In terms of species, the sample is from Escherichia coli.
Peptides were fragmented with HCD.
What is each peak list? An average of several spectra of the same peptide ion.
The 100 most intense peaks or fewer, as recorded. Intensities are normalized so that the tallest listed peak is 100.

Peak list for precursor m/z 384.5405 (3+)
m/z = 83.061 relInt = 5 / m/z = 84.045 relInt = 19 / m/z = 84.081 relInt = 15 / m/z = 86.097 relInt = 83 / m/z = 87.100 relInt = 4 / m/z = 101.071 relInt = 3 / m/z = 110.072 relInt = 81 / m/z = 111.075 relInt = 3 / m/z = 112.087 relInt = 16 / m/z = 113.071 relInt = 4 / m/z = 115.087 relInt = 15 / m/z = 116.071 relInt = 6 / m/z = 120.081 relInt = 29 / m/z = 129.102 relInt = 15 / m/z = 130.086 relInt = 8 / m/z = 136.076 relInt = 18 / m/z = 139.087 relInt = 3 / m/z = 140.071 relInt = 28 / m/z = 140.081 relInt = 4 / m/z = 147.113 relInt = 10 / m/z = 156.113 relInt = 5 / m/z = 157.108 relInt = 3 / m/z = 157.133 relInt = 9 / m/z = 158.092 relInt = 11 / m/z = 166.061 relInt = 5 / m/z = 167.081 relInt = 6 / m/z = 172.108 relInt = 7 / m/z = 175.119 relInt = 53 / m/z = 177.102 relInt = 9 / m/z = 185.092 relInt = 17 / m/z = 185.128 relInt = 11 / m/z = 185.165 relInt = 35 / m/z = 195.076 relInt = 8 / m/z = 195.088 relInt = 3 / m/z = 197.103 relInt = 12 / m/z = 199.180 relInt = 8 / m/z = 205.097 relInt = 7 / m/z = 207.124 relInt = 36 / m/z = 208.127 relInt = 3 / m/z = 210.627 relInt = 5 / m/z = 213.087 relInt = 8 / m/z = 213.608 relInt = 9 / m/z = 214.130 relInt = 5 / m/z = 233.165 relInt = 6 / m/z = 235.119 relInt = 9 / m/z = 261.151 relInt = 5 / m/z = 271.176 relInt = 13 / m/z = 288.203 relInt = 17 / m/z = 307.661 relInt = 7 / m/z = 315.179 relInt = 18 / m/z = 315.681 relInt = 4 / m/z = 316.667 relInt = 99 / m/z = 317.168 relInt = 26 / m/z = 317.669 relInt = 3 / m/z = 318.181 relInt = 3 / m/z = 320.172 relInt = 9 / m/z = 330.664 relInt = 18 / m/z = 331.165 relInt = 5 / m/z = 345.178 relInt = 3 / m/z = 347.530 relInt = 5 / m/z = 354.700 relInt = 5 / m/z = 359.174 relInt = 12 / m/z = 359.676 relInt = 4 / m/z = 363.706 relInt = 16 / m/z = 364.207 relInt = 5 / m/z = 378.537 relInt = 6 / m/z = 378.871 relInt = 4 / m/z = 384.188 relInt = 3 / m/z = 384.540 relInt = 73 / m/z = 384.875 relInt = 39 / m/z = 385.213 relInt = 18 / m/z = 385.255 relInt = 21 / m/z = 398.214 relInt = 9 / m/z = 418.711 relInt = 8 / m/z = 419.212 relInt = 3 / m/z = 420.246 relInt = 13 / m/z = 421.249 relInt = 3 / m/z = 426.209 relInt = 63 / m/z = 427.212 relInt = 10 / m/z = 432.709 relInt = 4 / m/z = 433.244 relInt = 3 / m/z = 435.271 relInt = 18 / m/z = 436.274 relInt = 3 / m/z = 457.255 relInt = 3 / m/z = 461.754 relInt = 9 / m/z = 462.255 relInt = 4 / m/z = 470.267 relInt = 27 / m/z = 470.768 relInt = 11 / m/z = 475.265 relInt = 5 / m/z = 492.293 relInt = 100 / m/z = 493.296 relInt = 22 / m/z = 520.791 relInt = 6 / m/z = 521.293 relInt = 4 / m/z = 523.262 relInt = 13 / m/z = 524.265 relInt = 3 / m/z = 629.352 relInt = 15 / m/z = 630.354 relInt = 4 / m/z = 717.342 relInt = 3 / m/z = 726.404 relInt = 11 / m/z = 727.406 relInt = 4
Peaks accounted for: 84.05 a1 | 86.10 Imm-L/I | 87.10 Imm-L/I iso1 | 110.07 Imm-H | 111.08 Imm-H iso1 | 112.09 Imm-R-NH3 | 120.08 Imm-F | 157.11 y1-H2O | 158.09 y1-NH3 | 175.12 y1 | 185.09 a2 | 195.08 b2-H2O | 195.09 internal-HG | 205.10 b4-NH3 2+ | 207.12 internal-PH-CO | 208.13 internal-PH-CO iso1 | 213.09 b2 | 213.61 b4 2+ | 214.13 internal-GR | 235.12 internal-PH | 271.18 y2-NH3 | 288.20 y2 | 315.18 y5 2+ | 315.68 y5 2+ iso1 | 318.18 internal-GFL | 330.66 b6 2+ | 331.17 b6 2+ iso1 | 347.53 y9 3+ | 359.17 b7 2+ | 359.68 b7 2+ iso1 | 363.71 y6 2+ | 364.21 y6 2+ iso1 | 378.54 precursor-H2O 3+ | 378.87 precursor-H2O 3+ iso1 | 384.54 precursor 3+ | 384.88 precursor 3+ iso1 | 385.21 precursor 3+ iso2 | 398.21 a4 | 426.21 b4 | 427.21 b4 iso1 | 432.71 b8 2+ | 433.24 y7-NH3 2+ | 435.27 y3 | 436.27 y3 iso1 | 461.75 y8-NH3 2+ | 462.26 y8-NH3 2+ iso1 | 470.27 y8 2+ | 470.77 y8 2+ iso1 | 475.27 y4-NH3 | 492.29 y4 | 493.30 y4 iso1 | 520.79 y9 2+ | 521.29 y9 2+ iso1 | 523.26 b5 | 524.27 b5 iso1 | 629.35 y5 | 630.35 y5 iso1 | 717.34 b7 | 726.40 y6 | 727.41 y6 iso1
Best candidate: Q(-17.03)TGRPHGFLR
Conf.: high
Mods: cyclisation to pyroglutamate on Q1
Formula: C51H78N18O13
Monoisotopic mass: 1150.5996 Da
Protein match: Small ribosomal subunit protein uS14 (rpsN, P0AG59)
Protein's organism: Escherichia coli
Residues whose order the peaks leave open: G3-R4